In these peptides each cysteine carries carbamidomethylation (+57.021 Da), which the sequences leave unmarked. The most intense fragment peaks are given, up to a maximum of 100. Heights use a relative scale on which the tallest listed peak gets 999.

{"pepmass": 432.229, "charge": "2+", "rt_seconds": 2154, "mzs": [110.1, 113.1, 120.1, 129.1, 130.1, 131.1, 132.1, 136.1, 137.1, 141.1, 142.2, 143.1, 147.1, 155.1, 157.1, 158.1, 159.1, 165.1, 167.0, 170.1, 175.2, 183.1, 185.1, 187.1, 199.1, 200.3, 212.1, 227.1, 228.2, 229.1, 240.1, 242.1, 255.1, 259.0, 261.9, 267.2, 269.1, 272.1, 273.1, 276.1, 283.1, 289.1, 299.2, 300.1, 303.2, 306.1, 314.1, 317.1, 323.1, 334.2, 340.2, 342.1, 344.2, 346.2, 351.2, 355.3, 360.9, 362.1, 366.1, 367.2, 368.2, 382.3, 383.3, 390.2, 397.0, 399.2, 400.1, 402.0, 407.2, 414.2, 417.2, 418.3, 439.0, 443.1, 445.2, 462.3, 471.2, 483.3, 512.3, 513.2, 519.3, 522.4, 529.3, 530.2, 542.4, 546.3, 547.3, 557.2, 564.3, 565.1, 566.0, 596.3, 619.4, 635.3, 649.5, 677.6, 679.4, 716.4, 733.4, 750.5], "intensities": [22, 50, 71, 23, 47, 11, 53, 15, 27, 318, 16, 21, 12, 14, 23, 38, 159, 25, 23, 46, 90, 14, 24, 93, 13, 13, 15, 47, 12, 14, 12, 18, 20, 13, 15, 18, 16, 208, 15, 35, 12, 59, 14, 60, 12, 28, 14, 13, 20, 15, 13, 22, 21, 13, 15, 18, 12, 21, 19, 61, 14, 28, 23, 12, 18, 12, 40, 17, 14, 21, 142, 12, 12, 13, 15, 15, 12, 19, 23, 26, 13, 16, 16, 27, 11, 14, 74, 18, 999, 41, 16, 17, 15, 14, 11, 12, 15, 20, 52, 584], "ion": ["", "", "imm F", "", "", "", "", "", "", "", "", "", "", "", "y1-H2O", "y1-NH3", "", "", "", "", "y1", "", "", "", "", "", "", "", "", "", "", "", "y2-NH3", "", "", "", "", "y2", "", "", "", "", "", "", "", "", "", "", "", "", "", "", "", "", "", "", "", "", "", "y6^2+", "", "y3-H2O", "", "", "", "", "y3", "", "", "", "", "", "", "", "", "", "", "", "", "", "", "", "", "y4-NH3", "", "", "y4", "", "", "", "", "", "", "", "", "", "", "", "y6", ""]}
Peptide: ESVFQPR with an M+1 precursor, strong, 85%
Formula: C38H59N11O12 | Intensity explained: 16% | Cleavages seen: 5 of 6 | Precursor neutral mass: 862.443 Da (M+1 peak) | Residues whose order the peaks leave open: S2-V3

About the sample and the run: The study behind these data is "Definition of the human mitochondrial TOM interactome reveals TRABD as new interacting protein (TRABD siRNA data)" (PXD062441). This one is from Homo sapiens. The sample: strain: HEK293 Flp-In T-REx; material: whole cell lysate; medium: SILAC DMEM high glucose with 10% dialyzed FBS; time: 72 h after siRNA transfection; silac mix: TRABD siRNA versus non-targeting siRNA. The peptides result from digestion with trypsin. Mass spectrometer Orbitrap Ascend, fragmentation HCD. Fragments were measured at unit resolution, so match them within 0.5 m/z.